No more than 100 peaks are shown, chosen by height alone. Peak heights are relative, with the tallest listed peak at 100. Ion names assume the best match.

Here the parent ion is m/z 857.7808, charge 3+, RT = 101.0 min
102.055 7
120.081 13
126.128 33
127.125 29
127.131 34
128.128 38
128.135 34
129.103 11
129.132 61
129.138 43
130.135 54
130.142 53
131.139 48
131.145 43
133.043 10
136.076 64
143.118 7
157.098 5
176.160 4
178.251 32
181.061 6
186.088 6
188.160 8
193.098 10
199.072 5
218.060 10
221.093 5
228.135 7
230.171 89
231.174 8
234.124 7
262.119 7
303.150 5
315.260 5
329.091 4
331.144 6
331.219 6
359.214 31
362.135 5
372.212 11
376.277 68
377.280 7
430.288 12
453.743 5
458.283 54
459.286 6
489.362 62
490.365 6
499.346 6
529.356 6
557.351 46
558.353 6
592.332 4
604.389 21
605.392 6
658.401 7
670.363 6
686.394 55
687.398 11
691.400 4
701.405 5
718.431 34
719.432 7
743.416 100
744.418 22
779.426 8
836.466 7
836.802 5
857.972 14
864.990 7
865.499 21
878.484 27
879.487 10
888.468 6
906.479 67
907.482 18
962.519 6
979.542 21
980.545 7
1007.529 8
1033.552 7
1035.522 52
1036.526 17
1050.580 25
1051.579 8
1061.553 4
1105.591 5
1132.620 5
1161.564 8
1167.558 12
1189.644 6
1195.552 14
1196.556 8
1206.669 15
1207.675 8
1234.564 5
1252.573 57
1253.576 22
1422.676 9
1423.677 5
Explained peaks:
* 376.277 = y1
* 489.362 = y2
* 604.389 = y3
* 718.431 = y4
* 865.499 = y5
* 979.542 = y6
* 1050.580 = y7
* 1206.669 = y9
* 359.214 = b1
* 458.283 = b2
* 557.351 = b3
* 686.394 = b4
* 743.416 = b5
* 906.479 = b6
* 1035.522 = b7
* 1195.552 = b8
* 1252.573 = b9
* 1422.676 = b11
* 701.405 = y4-NH3
* 962.519 = y6-NH3
* 1033.552 = y7-NH3
* 1132.620 = y8-NH3
* 1189.644 = y9-NH3
* 888.468 = b6-H2O
* 1234.564 = b9-H2O
* 331.219 = a1
* 430.288 = a2
* 529.356 = a3
* 658.401 = a4
* 878.484 = a6
* 1007.529 = a7
* 1167.558 = a8
* 129.103 = int GV-CO
* 157.098 = int GV
* 186.088 = int AN
* 193.098 = int GY-CO
* 218.060 = int C[Carbamidomethyl]G
* 221.093 = int GY
* 228.135 = int GIG
* 234.124 = int NF-CO
* 262.119 = int NF
* 331.144 = int C[Carbamidomethyl]GI
* 102.055 = imm(E)
* 120.081 = imm(F)
* 133.043 = imm(C(cam))
* 136.076 = imm(Y)
* 230.171 = cleaved tag
* 126.128 = reporter
* 127.125 = reporter
* 127.131 = reporter
* 128.128 = reporter
* 128.135 = reporter
* 129.132 = reporter
* 129.138 = reporter
* 130.135 = reporter
* 130.142 = reporter
* 131.139 = reporter
* 131.145 = reporter
* 231.174 = cleaved tag+i
* 377.280 = y1+i
* 459.286 = b2+i
* 490.365 = y2+i
* 558.353 = b3+i
* 605.392 = y3+i
* 687.398 = b4+i
* 719.432 = y4+i
* 744.418 = b5+i
* 879.487 = a6+i
* 907.482 = b6+i
* 980.545 = y6+i
* 1036.526 = b7+i
* 1051.579 = y7+i
* 1196.556 = b8+i
* 1207.675 = y9+i
* 1253.576 = b9+i
* 1423.677 = b11+i
Ranked matches:
1. [TMT6plex]-EVVEGYEC[Carbamidomethyl]GIGVANFNDIK[TMT6plex] (prob. 99%)
Chemical formula: C108[13C]8H181N25[15N]2O36S | Calculated monoisotopic mass: 2570.3092 Da | Intensity explained: 91% | Cleavages seen: 18 of 18 | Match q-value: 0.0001 | Source protein: Translation initiation factor IF-2 (infB, Q24UI6) | Species: Desulfitobacterium hafniense | Measured neutral mass: 2570.321 Da | Order not fixed by the main ion series: none

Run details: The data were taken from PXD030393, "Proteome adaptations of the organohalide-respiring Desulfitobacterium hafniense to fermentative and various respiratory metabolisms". Species: Desulfitobacterium hafniense DCB-2. Sample details: strain: DCB-2; material: cells; extract: OFF-Gel peptide fraction; fraction: 01. Digestion protease: trypsin. Mass spectrometer Orbitrap Fusion Lumos, fragmentation HCD.